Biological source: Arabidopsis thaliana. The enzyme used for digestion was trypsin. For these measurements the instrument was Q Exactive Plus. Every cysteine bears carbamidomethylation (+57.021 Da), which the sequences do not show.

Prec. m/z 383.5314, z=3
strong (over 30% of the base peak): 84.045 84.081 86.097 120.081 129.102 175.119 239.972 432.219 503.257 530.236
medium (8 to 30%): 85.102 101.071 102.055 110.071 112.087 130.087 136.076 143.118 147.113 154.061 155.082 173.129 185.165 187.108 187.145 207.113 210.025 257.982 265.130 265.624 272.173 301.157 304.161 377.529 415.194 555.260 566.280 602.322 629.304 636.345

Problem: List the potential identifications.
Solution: QFRDVAQER (99%)

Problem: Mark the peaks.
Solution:
y1 175.119
y2 304.161
y3 432.219
y4 503.257
y5 602.322
y3-NH3 415.194
b4-NH3 530.236
b4-H2O++ 265.130
b4-NH3++ 265.624
b5-NH3 629.304
a1 101.071
precursor-H2O+++ 377.529
imm E-H2O 84.045
imm E 102.055
imm R-NH3 112.087
imm F 120.081

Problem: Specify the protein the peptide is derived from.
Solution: Small ribosomal subunit protein uS5c (rps5, P93014), residues 286 to 294; number of other genes with the same peptide: 2.

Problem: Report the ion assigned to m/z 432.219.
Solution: Peak m/z 432.219 -> y3: the last 3 residues (QER), charge 1+.

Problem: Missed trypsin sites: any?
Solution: Missed cleavages: 1; C-terminal to R3.